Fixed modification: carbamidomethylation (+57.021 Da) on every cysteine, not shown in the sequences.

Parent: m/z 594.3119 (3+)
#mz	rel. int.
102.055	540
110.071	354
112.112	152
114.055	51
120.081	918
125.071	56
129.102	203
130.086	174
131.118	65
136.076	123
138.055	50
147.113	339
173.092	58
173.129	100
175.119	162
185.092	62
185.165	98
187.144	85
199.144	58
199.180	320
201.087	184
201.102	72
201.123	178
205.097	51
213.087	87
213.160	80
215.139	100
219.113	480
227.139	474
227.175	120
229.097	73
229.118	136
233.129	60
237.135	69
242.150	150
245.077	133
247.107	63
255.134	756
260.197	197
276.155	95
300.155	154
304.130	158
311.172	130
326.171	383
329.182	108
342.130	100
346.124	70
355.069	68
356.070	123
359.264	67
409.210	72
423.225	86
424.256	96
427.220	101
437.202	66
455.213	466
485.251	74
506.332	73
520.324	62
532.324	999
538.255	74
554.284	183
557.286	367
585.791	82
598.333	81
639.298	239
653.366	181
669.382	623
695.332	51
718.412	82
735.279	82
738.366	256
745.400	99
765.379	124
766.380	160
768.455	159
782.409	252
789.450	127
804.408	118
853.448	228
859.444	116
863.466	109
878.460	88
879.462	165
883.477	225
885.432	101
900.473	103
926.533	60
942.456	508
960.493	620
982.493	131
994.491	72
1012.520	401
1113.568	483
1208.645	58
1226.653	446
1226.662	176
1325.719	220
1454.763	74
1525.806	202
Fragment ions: 147.113 (y1) | 260.197 (y2) | 359.264 (y3) | 506.332 (y4) | 653.366 (y5) | 782.409 (y6) | 853.448 (y7) | 982.493 (y8) | 242.150 (b2) | 329.182 (b3) | 129.102 (y1-H2O) | 130.086 (y1-NH3) | 718.412 (y6-CH4SO) | 765.379 (y6-NH3) | 789.450 (y7-CH4SO) | 311.172 (b3-H2O) | 424.256 (b4-H2O) | 102.055 (imm(E)) | 120.081 (imm(F))
Putative peptide: LQSILDEEAEM(+15.99)FVLK
Probability: 0.90
Mods: oxidation on M11 | Elemental formula: C79H129N17O27S | Calculated monoisotopic mass: 1779.8965 Da | Error: +9.8 ppm | Intensity explained: 22% | Backbone bonds with an ion: 10 of 14 | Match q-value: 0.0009 | Observed mass: 1779.914 Da

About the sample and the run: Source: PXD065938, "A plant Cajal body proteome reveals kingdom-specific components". Material from Nicotiana benthamiana was analysed. Sample details: material: leaf nuclear fractions and isolated Cajal bodies; extract: fluorescence-activated sorted nuclei and particles, crosslink reversed; method: label-free, Orbitrap Exploris 480, top20 HCD; pooled peak list. Digestion was done with trypsin. Where isotope peaks gave a fragment's charge, it was converted to its singly charged m/z.